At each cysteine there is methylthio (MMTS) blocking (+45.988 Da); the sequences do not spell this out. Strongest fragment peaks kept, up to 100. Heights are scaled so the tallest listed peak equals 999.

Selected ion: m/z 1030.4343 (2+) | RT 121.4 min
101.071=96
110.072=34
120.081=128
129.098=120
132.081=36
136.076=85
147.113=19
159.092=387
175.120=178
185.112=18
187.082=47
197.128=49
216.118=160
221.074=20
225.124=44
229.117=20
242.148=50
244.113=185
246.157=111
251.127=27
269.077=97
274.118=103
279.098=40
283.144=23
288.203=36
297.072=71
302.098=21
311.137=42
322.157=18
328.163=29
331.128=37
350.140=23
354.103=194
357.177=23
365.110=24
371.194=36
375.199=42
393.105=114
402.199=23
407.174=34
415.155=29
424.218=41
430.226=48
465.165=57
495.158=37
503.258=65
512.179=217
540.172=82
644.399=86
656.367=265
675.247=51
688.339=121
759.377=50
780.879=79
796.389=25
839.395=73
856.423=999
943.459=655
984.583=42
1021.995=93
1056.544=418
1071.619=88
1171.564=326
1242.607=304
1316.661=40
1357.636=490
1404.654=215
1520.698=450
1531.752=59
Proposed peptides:
#1 FCGWYDADLSPAGQQEAR - 0.99
Formula: C89H126N24O29S2 | Theoretical neutral mass: 2058.8564 Da | Precursor mass error: -1.1 ppm | Intensity explained: 69% | Bonds covered: 14 of 17 | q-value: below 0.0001 | From protein: Phosphoglycerate mutase 1 (PGAM1, Q5ZLN1) | Residues: 22-39 | Species: Gallus gallus | Precursor neutral mass: 2058.854 Da | Order not shown by the fragments: F1-C2, G3-W4, G13-Q14
Annotation: 856.423 (y8); 943.459 (y9); 1357.636 (y13); 1520.698 (y14); 1056.544 (y10); 159.092 (immonium W); 1171.564 (y11); 1242.607 (y12); 512.179 (a4); 175.120 (y1); 120.081 (immonium F); 688.339 (y6); 393.105 (CGW internal); 246.157 (y2); 269.077 (a2); 101.071 (immonium Q); 136.076 (immonium Y); 540.172 (b4); 839.395 (y8-NH3); 297.072 (b2); 503.258 (y4); 465.165 (YDAD internal); 759.377 (y7); 375.199 (y3); 279.098 (YD internal); 407.174 (GWY internal); 302.098 (DAD internal); 229.117 (DL internal)

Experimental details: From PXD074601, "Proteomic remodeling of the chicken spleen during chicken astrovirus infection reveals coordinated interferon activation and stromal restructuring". The analysed material came from Gallus gallus. Recorded for this sample: strain: specific-pathogen-free White Leghorn; material: spleen; time: 4 days post-infection. The protease here was trypsin. Recorded on Q Exactive.